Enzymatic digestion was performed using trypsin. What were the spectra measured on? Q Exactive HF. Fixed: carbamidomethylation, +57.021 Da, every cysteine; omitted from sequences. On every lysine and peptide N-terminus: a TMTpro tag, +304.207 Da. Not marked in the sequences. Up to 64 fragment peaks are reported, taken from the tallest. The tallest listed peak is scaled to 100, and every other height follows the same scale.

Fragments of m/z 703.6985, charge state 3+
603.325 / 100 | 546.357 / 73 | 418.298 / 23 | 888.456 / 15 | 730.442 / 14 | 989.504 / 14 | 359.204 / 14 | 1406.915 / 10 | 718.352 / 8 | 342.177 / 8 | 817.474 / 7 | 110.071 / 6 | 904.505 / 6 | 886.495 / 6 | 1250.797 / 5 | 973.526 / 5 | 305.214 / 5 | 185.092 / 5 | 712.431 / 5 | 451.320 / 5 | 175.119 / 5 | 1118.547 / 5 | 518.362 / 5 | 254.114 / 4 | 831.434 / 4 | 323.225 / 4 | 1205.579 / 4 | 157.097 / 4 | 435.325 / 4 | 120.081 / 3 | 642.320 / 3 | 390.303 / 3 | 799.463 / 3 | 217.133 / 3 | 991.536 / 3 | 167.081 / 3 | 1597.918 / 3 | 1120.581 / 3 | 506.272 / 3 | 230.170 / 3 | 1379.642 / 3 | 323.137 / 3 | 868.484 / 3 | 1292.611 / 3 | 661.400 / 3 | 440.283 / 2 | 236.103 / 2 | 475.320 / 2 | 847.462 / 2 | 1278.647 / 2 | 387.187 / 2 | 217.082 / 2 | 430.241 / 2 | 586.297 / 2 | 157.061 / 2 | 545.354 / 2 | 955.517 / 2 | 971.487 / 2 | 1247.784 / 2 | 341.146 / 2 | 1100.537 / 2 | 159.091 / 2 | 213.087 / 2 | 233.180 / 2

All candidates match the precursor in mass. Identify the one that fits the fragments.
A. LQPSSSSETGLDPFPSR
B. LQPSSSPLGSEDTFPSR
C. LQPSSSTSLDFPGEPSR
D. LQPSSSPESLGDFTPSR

Answer: A
Matching the b and y ions to the spectrum gives 20 for A, 11 for B, 11 for C and 10 for D.

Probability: 99%
Explained peaks:
y5 603.325
b2 546.357
b1 418.298
y8 888.456
b4 730.442
y9 989.504
y3 359.204
y6 718.352
y3-NH3 342.177
b5 817.474
b6 904.505
b6-H2O 886.495
b7-H2O 973.526
intact tag 305.214
internal PS 185.092
b4-H2O 712.431
y1 175.119
y10 1118.547
a2 518.362
y7 831.434
y11 1205.579
internal PS-CO 157.097
Imm-F 120.081
a1 390.303
b5-H2O 799.463
b7 991.536
internal PS-H2O 167.081
b8 1120.581
y4 506.272
y13 1379.642
y12 1292.611
b10 1278.647
internal TGLD 387.187
internal SE 217.082
y5-NH3 586.297
y9-H2O 971.487
y10-H2O 1100.537
internal DP 213.087